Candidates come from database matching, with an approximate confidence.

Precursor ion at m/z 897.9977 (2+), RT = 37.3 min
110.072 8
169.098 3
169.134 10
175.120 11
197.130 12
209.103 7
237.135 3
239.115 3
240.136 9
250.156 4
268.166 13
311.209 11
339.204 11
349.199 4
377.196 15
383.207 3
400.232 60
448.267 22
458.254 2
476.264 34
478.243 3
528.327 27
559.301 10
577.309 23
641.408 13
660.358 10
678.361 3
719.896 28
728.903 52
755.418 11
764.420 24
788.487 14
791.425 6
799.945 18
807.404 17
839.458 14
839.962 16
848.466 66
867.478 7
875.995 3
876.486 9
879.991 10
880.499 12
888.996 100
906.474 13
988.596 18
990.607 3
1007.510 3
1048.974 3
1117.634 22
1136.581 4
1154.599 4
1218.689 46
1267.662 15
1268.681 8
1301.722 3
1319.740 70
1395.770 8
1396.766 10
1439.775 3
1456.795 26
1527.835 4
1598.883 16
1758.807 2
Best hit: VPAAHTTEVTFLKPQR (confidence 0.99)
PTMs: none; Molecular formula: C81H131N23O23; Theoretical neutral mass: 1793.9788 Da; Precursor error: +1.1 ppm; Backbone bonds with an ion: 14 of 15; Protein: Protein cordon-bleu (COBL, O75128); Position in protein: 846-861; Taxon: Homo sapiens; Neutral mass: 1793.981 Da
Annotated peaks: 175.12 (y1), 400.23 (y3), 528.33 (y4), 641.41 (y5), 788.49 (y6), 988.60 (y8), 1117.63 (y9), 1218.69 (y10), 1319.74 (y11), 1456.80 (y12), 728.90 (y12++), 1527.84 (y13), 764.42 (y13++), 1598.88 (y14), 799.95 (y14++), 848.47 (y15++), 197.13 (b2), 268.17 (b3), 339.20 (b4), 476.26 (b5), 577.31 (b6), 678.36 (b7), 807.40 (b8), 906.47 (b9), 1007.51 (b10), 1154.60 (b11), 1267.66 (b12), 1395.77 (b13), 383.21 (y3-NH3), 1301.72 (y11-H2O), 1439.78 (y12-NH3), 719.90 (y12-H2O++), 755.42 (y13-H2O++), 791.43 (y14-NH3++), 839.46 (y15-H2O++), 839.96 (y15-NH3++), 250.16 (b3-H2O), 458.25 (b5-H2O), 559.30 (b6-H2O), 1136.58 (b11-H2O), 169.13 (a2), 311.21 (a4), 448.27 (a5), 889.00 (parent-H2O++), 169.10 (int(PA)), 209.10 (int(AH)), 239.12 (int(HT)), 240.14 (int(PAA)), 377.20 (int(PAAH)), 478.24 (int(PAAHT)), 110.07 (imm(H)), 1396.77 (b13 isotope)

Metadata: Species of origin: Homo sapiens. Proteins were subjected to digestion with trypsin. Precursor fragmentation: HCD.